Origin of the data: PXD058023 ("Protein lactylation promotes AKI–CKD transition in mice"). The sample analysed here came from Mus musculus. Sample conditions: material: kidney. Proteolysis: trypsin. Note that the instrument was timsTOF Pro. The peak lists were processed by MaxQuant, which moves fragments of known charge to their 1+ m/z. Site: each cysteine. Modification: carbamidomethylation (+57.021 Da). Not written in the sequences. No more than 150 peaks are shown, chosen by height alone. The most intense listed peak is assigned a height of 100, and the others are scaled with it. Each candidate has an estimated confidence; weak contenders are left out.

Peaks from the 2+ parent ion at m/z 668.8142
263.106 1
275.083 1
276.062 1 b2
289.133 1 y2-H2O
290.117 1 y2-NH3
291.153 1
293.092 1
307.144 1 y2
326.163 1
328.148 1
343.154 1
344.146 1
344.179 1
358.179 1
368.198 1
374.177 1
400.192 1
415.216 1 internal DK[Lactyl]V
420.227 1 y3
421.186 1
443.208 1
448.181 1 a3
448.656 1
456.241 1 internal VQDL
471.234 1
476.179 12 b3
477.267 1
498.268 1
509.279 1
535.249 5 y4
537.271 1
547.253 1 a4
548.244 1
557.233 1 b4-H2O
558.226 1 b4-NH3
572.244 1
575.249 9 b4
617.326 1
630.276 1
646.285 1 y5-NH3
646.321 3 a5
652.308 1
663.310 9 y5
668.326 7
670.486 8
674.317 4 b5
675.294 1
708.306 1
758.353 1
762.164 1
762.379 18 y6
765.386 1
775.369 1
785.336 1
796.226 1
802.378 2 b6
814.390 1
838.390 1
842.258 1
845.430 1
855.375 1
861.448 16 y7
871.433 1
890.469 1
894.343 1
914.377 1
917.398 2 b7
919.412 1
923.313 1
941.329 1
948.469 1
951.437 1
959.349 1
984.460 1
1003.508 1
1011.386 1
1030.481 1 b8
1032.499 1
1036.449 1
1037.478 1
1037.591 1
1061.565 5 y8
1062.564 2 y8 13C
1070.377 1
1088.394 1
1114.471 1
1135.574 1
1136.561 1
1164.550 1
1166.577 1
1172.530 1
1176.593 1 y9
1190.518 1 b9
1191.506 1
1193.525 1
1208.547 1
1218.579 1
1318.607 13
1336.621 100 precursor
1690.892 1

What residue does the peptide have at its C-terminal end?
K (lysine).

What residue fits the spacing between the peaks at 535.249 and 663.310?
Difference 128.061, in line with glutamine (Q) (residue mass 128.059).

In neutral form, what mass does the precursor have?
Neutral mass: 1335.614 Da; formula: (m/z − 1.00728) × 2.

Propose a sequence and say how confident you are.
CDK[Lactyl]VVQDLCK (0.90)

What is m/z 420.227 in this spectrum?
m/z 420.227 is y3: the last 3 residues (LCK), charge 1+.